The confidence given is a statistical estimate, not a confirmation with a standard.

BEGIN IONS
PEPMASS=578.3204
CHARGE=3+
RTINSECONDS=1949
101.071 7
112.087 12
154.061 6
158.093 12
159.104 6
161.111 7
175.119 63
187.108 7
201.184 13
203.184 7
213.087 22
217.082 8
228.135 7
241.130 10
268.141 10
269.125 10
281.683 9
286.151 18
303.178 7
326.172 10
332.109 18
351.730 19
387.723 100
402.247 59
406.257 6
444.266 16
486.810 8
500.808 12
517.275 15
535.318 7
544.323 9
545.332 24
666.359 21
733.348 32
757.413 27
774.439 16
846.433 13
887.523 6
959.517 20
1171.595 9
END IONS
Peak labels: 175.119 is y1; 303.178 is y2; 402.247 is y3; 517.275 is y4; 733.348 is y6; 846.433 is y7; 959.517 is y8; 1171.595 is y10; 406.257 is b1; 281.683 is b2++; 774.439 is b4; 387.723 is b4++; 887.523 is b5; 444.266 is b5++; 500.808 is b6++; 544.323 is b7++; 666.359 is b9++; 158.093 is y1-NH3; 286.151 is y2-NH3; 545.332 is b2-NH3; 757.413 is b4-NH3; 535.318 is b7-H2O++; 213.087 is int. PD; 217.082 is int. SE; 228.135 is int. VQ; 326.172 is int. PDL; 332.109 is int. SED; 101.071 is imm. Q; 112.087 is imm. R-NH3
Ranked matches:
1. (itraq8)-TRPDLISEDVQR (prob. 0.99)
Elemental formula: C66[13C]7H125N22[15N]O25; Theoretical neutral mass: 1731.9422 Da; Explained intensity: 85%; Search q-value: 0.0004; Protein match: Rho guanine nucleotide exchange factor 1 (Arhgef1, Q9Z1I6)

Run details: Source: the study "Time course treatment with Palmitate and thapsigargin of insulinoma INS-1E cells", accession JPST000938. The sample is from Rattus rattus. Conditions of this sample: material: INS-1E insulinoma cells; strain: INS-1E. Protein cleavage by trypsin. MS/MS on LTQ Orbitrap Velos, fragmentation by HCD.